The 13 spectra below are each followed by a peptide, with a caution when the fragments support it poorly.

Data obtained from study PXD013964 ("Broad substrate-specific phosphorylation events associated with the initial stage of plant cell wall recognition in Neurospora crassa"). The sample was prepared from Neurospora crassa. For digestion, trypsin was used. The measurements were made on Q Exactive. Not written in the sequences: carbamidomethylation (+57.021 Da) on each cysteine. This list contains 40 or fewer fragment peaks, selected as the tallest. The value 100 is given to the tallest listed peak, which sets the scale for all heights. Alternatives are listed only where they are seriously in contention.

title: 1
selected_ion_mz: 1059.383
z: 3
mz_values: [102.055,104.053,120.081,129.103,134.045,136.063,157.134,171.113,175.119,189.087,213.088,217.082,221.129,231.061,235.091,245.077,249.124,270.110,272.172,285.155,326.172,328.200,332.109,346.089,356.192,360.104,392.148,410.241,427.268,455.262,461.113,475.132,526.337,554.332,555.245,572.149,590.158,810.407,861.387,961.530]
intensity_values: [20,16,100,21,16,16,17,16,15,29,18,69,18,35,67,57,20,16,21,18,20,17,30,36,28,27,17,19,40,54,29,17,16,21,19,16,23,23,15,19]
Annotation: 102.055 [E immonium]; 104.053 [M immonium]; 120.081 [F immonium]; 134.045 [y1]; 171.113 [b2]; 217.082 [y2-H2O]; 235.091 [y2]; 285.155 [b4]; 332.109 [y3-H2O]; 346.089 [int DDD]; 360.104 [int DED]; 392.148 [int DFE]; 427.268 [a6]; 455.262 [b6]; 461.113 [int DDDD]; 475.132 [int DEDD]; 526.337 [a7]; 554.332 [b7]
Suggested sequence: VAGGGLVDEDDDDENDFEDVDDDDEMDTD (0.60)

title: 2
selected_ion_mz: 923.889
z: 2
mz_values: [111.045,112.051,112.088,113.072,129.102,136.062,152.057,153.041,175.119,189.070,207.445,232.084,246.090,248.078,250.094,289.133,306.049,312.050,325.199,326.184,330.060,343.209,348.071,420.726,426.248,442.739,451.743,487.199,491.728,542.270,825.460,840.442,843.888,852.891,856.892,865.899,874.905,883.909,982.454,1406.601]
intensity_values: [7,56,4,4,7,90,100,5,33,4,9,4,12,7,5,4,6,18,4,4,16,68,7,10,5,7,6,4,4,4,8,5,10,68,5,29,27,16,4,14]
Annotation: 112.088 [R-NH3 immonium]; 175.119 [y1]; 189.070 [b2]; 246.090 [b3]; 325.199 [y3-H2O]; 326.184 [y3-NH3]; 343.209 [y3]; 426.248 [y4-H3PO4]; 442.739 [y9-H3PO4++]; 487.199 [b6-H2O]; 491.728 [y9++]; 874.905 [parent-H3PO4++]; 982.454 [y9]; 1406.601 [b16-H3PO4]
Suggested sequence: GMGATSASSDGSGRTT[Phospho]PAR (0.85)
PTMs: phosphorylation on T16
Chemical formula: C67H116N25O32PS
Source protein: Actin-related protein 2/3 complex subunit 5 (NCU03438, Q1K5B4)

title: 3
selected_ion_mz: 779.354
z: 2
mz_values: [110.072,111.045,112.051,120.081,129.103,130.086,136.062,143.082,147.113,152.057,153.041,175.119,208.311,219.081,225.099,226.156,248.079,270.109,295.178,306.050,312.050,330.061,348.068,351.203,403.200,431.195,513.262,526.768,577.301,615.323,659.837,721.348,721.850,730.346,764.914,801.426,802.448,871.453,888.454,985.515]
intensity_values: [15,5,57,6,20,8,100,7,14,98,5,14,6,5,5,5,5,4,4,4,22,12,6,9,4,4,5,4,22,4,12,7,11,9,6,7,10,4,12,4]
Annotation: 120.081 [F immonium]; 129.103 [y1-H2O]; 130.086 [y1-NH3]; 147.113 [y1]; 270.109 [b3-NH3]; 351.203 [y3]; 577.301 [y5]; 802.448 [y7]; 871.453 [y8-H3PO4]; 985.515 [y9-H3PO4]
Suggested sequence: QGTSTNS[Phospho]PKPEGFK (0.80)

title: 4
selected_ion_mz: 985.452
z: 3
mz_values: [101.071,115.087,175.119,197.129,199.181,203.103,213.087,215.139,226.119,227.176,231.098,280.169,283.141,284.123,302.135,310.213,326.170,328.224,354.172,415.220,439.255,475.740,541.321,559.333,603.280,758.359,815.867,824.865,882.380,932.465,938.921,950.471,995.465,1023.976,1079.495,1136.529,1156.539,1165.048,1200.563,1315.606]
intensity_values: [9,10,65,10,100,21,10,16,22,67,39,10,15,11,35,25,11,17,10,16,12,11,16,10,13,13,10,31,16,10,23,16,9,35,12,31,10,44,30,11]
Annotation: 101.071 [Q immonium]; 175.119 [y1]; 197.129 [int LT-H2O]; 199.181 [a2]; 203.103 [int TE-CO]; 213.087 [int TE-H2O]; 215.139 [int LT]; 226.119 [int PQ]; 227.176 [b2]; 231.098 [int TE]; 280.169 [y4++]; 283.141 [int GPQ]; 284.123 [int TEA-H2O]; 302.135 [int TEA]; 310.213 [b3-H2O]; 328.224 [b3]; 415.220 [int LTEA]; 439.255 [b4-H2O]; 475.740 [y7++]; 541.321 [y4-H2O]; 559.333 [y4]; 603.280 [y10-H3PO4++]; 824.865 [y14-H3PO4++]; 882.380 [y15-H3PO4++]; 932.465 [y7-H2O]; 938.921 [y16-H3PO4++]; 950.471 [y7]; 995.465 [y17-H3PO4++]; 1023.976 [y18-H3PO4++]; 1136.529 [y20-H3PO4++]; 1165.048 [y21-H3PO4++]; 1200.563 [y22-H3PO4++]; 1315.606 [y24-H3PO4++]
Suggested sequence: LLTEAGPQGLLDEQGEAS[Phospho]DFEDRIDR (0.99)
PTMs: phosphorylation on S18
Chemical formula: C121H193N34O50P
Source protein: Periodic tryptophan protein 2 homolog (B18D24.40, Q9C270)

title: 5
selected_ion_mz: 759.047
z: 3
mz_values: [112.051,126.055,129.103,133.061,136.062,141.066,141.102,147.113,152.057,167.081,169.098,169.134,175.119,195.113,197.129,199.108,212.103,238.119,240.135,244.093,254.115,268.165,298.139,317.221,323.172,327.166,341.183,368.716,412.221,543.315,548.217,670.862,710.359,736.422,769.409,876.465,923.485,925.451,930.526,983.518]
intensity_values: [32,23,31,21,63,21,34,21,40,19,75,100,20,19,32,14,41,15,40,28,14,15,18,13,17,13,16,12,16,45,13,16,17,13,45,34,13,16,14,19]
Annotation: 129.103 [y1-H2O]; 141.066 [b2-H2O]; 147.113 [y1]; 212.103 [b3-H2O]; 240.135 [int PAA]; 268.165 [int APV]; 298.139 [int PEA]; 317.221 [y3]; 327.166 [b4]; 341.183 [int PAAT]; 412.221 [int PAATA]; 543.315 [y5]; 670.862 [y13-H3PO4++]; 769.409 [y7]; 876.465 [y18-H3PO4++]; 923.485 [y9-H3PO4]; 925.451 [y18++]
Suggested sequence: ASAPVPAATATTSKAT[Phospho]PEPEAVK (0.75) / ASAPVPAATATTS[Phospho]KATPEPEAVK (0.05)
Source protein: General negative regulator of transcription subunit (NCU03855, V5IKZ2)

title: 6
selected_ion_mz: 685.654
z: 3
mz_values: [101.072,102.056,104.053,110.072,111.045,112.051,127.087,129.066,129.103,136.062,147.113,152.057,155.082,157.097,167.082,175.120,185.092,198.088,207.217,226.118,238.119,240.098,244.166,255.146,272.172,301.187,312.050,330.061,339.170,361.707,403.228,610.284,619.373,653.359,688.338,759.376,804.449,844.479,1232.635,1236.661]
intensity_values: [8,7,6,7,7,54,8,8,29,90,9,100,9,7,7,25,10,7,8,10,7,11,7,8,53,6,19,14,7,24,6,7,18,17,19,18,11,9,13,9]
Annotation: 101.072 [a1]; 102.056 [E immonium]; 175.120 [y1]; 198.088 [b2-H3PO4]; 255.146 [y2-NH3]; 272.172 [y2]; 688.338 [y7]; 759.376 [y8]
Suggested sequence: QS[Phospho]INSTSKEQLAGGSTNPR (0.35) / QSINS[Phospho]TSKEQLAGGSTNPR (0.30) / QSINSTS[Phospho]KEQLAGGSTNPR (0.15) / QSINST[Phospho]SKEQLAGGSTNPR (0.10)
Source protein: Nucleoporin-9 (nup-9, V5IRD3)

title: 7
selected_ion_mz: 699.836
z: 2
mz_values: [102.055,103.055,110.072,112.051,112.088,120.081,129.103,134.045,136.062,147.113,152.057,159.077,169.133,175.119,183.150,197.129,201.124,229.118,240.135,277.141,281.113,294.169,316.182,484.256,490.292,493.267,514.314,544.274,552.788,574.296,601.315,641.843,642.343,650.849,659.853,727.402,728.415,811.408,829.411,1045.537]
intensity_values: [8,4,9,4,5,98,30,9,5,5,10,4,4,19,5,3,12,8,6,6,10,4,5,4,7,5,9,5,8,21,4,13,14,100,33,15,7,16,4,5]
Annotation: 110.072 [H immonium]; 112.088 [R-NH3 immonium]; 169.133 [a2]; 175.119 [y1]; 197.129 [b2]; 316.182 [b3-H2O]; 484.256 [y9-H3PO4++]; 490.292 [b4]; 552.788 [y10-H3PO4++]; 574.296 [y5]; 601.315 [y11-H3PO4++]; 650.849 [parent-H3PO4++]; 727.402 [b7-H3PO4]; 811.408 [y8-H3PO4]
Suggested sequence: VPHRPAS[Phospho]PSQSR (0.98)
PTMs: phosphorylation on S7
Chemical formula: C55H92N21O20P
Source protein: Mitochondrial fusion and transport protein Ugo1 (NCU07793, Q1K636)

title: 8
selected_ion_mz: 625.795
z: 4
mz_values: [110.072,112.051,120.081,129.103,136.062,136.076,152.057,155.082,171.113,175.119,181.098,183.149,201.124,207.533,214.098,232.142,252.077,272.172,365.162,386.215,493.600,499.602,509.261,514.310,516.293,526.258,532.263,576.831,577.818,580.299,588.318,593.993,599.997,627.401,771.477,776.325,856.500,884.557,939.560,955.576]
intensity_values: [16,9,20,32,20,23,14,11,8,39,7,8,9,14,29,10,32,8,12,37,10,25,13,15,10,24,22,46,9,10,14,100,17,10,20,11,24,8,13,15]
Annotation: 120.081 [F immonium]; 175.119 [y1]; 386.215 [y3]; 514.310 [y4]; 776.325 [b7-H3PO4]; 856.500 [y7]; 955.576 [y8]
Suggested sequence: KSFDDS[Phospho]NLGDGPTMVTQLKPNR (0.45) / KS[Phospho]FDDSNLGDGPTMVTQLKPNR (0.40) / KSFDDSNLGDGPT[Phospho]MVTQLKPNR (0.05)
Source protein: Protein transporter sec72 (NCU07658, Q7SAX4)

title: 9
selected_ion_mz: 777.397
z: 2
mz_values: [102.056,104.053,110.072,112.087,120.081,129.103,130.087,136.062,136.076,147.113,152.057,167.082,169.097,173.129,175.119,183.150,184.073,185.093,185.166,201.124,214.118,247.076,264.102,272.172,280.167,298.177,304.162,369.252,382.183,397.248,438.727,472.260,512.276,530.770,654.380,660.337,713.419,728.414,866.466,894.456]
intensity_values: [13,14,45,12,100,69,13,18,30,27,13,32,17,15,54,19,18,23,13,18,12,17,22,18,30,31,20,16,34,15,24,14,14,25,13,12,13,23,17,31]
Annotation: 104.053 [M immonium]; 112.087 [R-NH3 immonium]; 247.076 [y2-NH3]; 264.102 [y2]; 280.167 [int IPS-H2O]; 298.177 [int IPS]; 382.183 [b6-H2O++]; 438.727 [b7-H2O++]; 530.770 [b9-H2O++]; 660.337 [y6]; 728.414 [parent-H3PO4++]; 866.466 [a7]; 894.456 [b7]
Suggested sequence: RRSSIT[Phospho]IPSLVNM (0.25) / RRSS[Phospho]ITIPSLVNM (0.15) / RRS[Phospho]SITIPSLVNM (0.15)

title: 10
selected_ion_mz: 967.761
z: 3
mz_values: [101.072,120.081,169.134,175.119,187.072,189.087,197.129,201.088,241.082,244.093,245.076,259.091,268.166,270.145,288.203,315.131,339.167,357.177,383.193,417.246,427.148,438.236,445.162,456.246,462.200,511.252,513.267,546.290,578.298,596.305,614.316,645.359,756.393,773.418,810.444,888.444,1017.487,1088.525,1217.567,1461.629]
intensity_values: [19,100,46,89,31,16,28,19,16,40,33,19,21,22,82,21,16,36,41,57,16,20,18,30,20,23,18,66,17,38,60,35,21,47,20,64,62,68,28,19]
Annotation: 101.072 [Q immonium]; 120.081 [F immonium]; 169.134 [int PV-CO]; 175.119 [y1]; 187.072 [int AD]; 189.087 [b2]; 197.129 [int PV]; 201.088 [int EA]; 241.082 [int EE-H2O]; 244.093 [int DQ]; 245.076 [int DE]; 259.091 [int EE]; 268.166 [int PVA]; 270.145 [b3-H2O]; 288.203 [y2]; 315.131 [int ADQ]; 357.177 [b4-H3PO4]; 383.193 [int PVAD]; 417.246 [y3]; 456.246 [b5-H3PO4]; 462.200 [int ADQF]; 511.252 [int PVADQ]; 513.267 [b6-H3PO4]; 546.290 [y4]; 614.316 [b7-H3PO4]; 645.359 [y5]; 756.393 [y6-NH3]; 773.418 [y6]; 810.444 [b9-H3PO4]; 888.444 [y7]; 1017.487 [y8]; 1088.525 [y9]; 1217.567 [y10]; 1461.629 [y12]
Suggested sequence: TSVS[Phospho]VGTPVADQFADEEAEDQVEELR (0.50) / TSVSVGT[Phospho]PVADQFADEEAEDQVEELR (0.40) / TS[Phospho]VSVGTPVADQFADEEAEDQVEELR (0.05)
Source protein: Orotidine 5'-phosphate decarboxylase (pyr-4, P05035)

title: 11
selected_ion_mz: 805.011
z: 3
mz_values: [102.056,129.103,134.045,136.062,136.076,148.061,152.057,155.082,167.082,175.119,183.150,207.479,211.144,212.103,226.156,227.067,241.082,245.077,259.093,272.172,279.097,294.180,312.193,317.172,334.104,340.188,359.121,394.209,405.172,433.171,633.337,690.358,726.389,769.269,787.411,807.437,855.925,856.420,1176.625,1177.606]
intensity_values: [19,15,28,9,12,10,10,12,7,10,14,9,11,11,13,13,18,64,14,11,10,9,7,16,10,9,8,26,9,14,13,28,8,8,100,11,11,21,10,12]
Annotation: 102.056 [E immonium]; 136.076 [Y immonium]; 175.119 [y1]; 272.172 [y2]; 279.097 [b2]; 317.172 [y5++]; 359.121 [int DAGD]; 394.209 [y7++]; 633.337 [y5]; 690.358 [y6]; 787.411 [y7]
Suggested sequence: YDAPLT[Phospho]PSDAGDDEVPGPTYPR (0.65) / YDAPLTPS[Phospho]DAGDDEVPGPTYPR (0.20)
Source protein: Sorting nexin-41 (vsp-6, Q7SB54)

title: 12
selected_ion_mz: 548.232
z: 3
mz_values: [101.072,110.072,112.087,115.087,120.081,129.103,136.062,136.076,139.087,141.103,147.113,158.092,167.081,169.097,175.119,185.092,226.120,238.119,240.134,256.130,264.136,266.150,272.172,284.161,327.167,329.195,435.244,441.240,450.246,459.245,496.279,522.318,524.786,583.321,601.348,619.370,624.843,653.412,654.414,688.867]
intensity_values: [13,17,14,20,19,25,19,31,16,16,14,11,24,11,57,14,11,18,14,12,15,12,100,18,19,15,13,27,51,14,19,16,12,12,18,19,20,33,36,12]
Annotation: 101.072 [a1]; 110.072 [H immonium]; 112.087 [R-NH3 immonium]; 158.092 [y1-NH3]; 175.119 [y1]; 522.318 [y4]; 619.370 [y5]
Suggested sequence: QDPADDSNT[Phospho]PPHLR (0.50) / QDPADDS[Phospho]NTPPHLR (0.10)

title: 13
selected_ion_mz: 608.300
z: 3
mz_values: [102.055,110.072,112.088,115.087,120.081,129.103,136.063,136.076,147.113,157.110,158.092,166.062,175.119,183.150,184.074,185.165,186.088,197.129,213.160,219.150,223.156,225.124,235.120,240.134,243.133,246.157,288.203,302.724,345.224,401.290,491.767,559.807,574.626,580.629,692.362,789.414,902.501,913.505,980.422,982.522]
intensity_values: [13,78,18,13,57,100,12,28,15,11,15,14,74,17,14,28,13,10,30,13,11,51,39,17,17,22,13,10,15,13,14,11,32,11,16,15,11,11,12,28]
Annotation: 102.055 [a1]; 110.072 [H immonium]; 112.088 [R-NH3 immonium]; 120.081 [F immonium]; 157.110 [y1-H2O]; 158.092 [y1-NH3]; 175.119 [y1]; 185.165 [int LV-CO]; 213.160 [int LV]; 225.124 [b2-H2O]; 243.133 [b2]; 288.203 [y2]; 401.290 [y3]; 491.767 [y8-H3PO4++]; 692.362 [y12-H3PO4++]; 913.505 [y7]; 982.522 [y8-H3PO4]
Suggested sequence: [Acetyl]-SLVSGEKS[Phospho]NFNHILR (0.98)
PTMs: acetylation on the N-terminus and phosphorylation on S8
Chemical formula: C76H124N23O27P
Source protein: 40S ribosomal protein S18 (NCU00475, Q7RXX0)